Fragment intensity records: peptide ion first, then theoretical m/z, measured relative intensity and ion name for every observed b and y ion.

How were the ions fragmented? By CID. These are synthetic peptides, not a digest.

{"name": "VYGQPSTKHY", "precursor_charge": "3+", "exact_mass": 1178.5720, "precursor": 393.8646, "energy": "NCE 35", "x": [182.08, 263.14, 459.23, 499.76, 540.76, 732.37, 733.35], "intensity": [0.020, 0.140, 1.000, 0.020, 0.490, 0.050, 0.030], "annotation": ["y1", "b2", "y8^2+", "b9^2+", "y9^2+", "y6", "b7"]}

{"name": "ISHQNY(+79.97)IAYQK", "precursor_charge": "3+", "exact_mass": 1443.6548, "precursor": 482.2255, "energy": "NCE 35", "x": [147.11, 201.12, 255.14, 275.17, 290.65, 311.68, 338.18, 412.16, 433.20, 438.23, 466.24, 468.70, 490.22, 504.22, 509.27, 554.25, 580.28, 585.75, 622.36, 649.78, 666.29, 823.31, 865.39, 936.40, 1007.43], "intensity": [0.010, 0.010, 0.020, 0.030, 0.020, 0.030, 0.020, 0.610, 0.030, 0.310, 0.030, 0.210, 0.020, 0.070, 1.000, 0.040, 0.030, 0.030, 0.340, 0.030, 0.330, 0.330, 0.040, 0.020, 0.030], "annotation": ["y1", "b2", "y4^2+", "y2", "b5^2+", "y5^2+", "b3", "b6^2+", "y6^2+", "y3", "b4", "b7^2+", "y7^2+", "b8^2+", "y4", "y8^2+", "b5", "b9^2+", "y5", "b10^2+", "y10^2+", "b6", "y6", "b7", "b8"]}

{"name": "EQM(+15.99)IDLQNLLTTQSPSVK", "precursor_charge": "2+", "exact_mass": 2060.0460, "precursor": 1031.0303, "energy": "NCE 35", "x": [333.21, 405.14, 430.27, 517.30, 518.23, 633.25, 645.36, 746.34, 847.45, 874.40, 902.48, 960.54, 966.51, 988.44, 1073.62, 1101.52, 1187.66, 1214.61, 1315.72, 1416.70, 1428.81, 1543.83, 1544.76, 1631.79, 1656.92, 1914.95], "intensity": [0.020, 0.020, 0.350, 0.400, 0.130, 0.030, 0.200, 0.630, 1.000, 0.090, 0.090, 0.680, 0.020, 0.070, 0.240, 0.190, 0.540, 0.220, 0.490, 0.050, 0.160, 0.240, 0.320, 0.120, 0.060, 0.010], "annotation": ["y3", "b3", "y4", "y5", "b4", "b5", "y6", "b6", "y8", "b7", "y16^2+", "y9", "y17^2+", "b8", "y10", "b9", "y11", "b10", "y12", "b12", "y13", "y14", "b13", "b14", "y15", "b17"]}

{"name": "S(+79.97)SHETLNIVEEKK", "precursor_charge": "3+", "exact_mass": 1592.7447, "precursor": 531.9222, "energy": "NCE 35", "x": [202.63, 255.04, 261.07, 267.15, 275.21, 316.68, 368.14, 373.23, 392.10, 404.25, 425.16, 430.25, 481.70, 486.79, 521.14, 537.31, 595.76, 601.83, 622.19, 632.36, 660.28, 670.36, 713.88, 724.33, 735.27, 745.45, 849.31, 859.49, 962.40, 972.57, 1319.55], "intensity": [0.020, 0.020, 0.010, 0.020, 0.570, 0.450, 0.050, 0.190, 0.050, 0.160, 0.120, 0.220, 0.100, 0.280, 0.080, 0.010, 0.110, 0.810, 0.080, 1.000, 0.120, 0.160, 0.060, 0.070, 0.040, 0.130, 0.380, 0.070, 0.190, 0.020, 0.010], "annotation": ["y3^2+", "b2", "b4^2+", "y4^2+", "y2", "y5^2+", "b6^2+", "y6^2+", "b3", "y3", "b7^2+", "y7^2+", "b8^2+", "y8^2+", "b4", "y9^2+", "b10^2+", "y10^2+", "b5", "y5", "b11^2+", "y11^2+", "y12^2+", "b12^2+", "b6", "y6", "b7", "y7", "b8", "y8", "b11"]}

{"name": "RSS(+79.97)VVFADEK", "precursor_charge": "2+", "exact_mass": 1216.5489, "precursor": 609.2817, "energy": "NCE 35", "x": [244.14, 276.16, 391.18, 411.14, 462.22, 487.72, 510.21, 531.23, 536.23, 708.36, 756.34, 807.42, 827.38, 942.41, 974.42, 1061.46, 1071.45], "intensity": [0.050, 0.890, 0.200, 0.010, 0.230, 0.010, 0.130, 0.010, 0.020, 0.210, 0.190, 0.050, 0.200, 1.000, 0.110, 0.020, 0.190], "annotation": ["b2", "y2", "y3", "b3", "y4", "y8^2+", "b4", "y9^2+", "b9^2+", "y6", "b6", "y7", "b7", "b8", "y8", "y9", "b9"]}

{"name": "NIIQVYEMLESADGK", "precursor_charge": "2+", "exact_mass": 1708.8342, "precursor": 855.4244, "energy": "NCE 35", "x": [319.16, 341.22, 390.20, 469.28, 477.23, 568.35, 606.27, 621.29, 685.32, 719.36, 731.41, 741.86, 798.40, 850.40, 860.45, 979.44, 991.49, 1104.58, 1142.50, 1233.62, 1241.57, 1320.65, 1369.63, 1391.69, 1482.71, 1506.71, 1563.74], "intensity": [0.050, 0.120, 0.050, 0.060, 0.250, 0.190, 0.210, 0.020, 0.020, 0.160, 0.090, 0.240, 0.040, 0.020, 0.010, 0.160, 0.080, 0.170, 1.000, 0.220, 0.240, 0.050, 0.240, 0.020, 0.190, 0.040, 0.020], "annotation": ["y3", "b3", "y4", "b4", "y5", "b5", "y6", "y11^2+", "y12^2+", "y7", "b6", "y13^2+", "y14^2+", "y8", "b7", "y9", "b8", "b9", "y10", "b10", "y11", "b11", "y12", "b12", "y13", "b13", "b14"]}